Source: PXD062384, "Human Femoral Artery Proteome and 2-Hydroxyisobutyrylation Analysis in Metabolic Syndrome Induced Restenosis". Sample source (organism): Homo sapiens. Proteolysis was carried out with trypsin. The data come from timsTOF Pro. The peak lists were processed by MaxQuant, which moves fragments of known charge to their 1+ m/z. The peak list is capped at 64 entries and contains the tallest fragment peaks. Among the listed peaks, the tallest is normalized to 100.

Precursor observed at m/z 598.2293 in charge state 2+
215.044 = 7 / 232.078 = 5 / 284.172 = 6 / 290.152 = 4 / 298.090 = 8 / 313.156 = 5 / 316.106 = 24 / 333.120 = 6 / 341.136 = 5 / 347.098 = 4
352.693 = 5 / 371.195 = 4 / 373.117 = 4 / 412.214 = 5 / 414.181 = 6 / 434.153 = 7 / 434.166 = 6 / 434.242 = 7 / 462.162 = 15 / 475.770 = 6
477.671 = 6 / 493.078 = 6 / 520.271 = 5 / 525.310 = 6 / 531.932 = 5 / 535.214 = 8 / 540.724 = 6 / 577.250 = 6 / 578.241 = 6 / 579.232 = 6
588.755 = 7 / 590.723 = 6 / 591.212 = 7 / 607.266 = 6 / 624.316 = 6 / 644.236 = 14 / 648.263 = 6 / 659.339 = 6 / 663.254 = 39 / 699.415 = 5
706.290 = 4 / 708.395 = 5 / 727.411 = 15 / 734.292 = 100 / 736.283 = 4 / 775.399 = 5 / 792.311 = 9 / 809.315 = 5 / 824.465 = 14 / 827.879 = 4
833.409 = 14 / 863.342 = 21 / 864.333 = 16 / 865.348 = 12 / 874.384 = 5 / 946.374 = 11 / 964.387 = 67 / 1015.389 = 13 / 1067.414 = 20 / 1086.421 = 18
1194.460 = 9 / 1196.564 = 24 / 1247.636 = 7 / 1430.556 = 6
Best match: AC[+57.0215]TEAEFAC[+57.0215]H, probability 99%
PTMs: carbamidomethylation on C2 and carbamidomethylation on C9
Chemical formula: C48H70N14O18S2
Matched intensity: 43%
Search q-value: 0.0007
Termini: one end was not made by the enzyme
Order not fixed by the main ion series: A1-C2, E6-F7, C9-H10
Peak annotations: 734.292 (y6); 964.387 (y8); 663.254 (y5); 316.106 (y2); 863.342 (y7); 462.162 (b4); 644.236 (b6-H2O); 946.374 (y8-H2O); 333.120 (b3); 809.315 (b7); 232.078 (b2)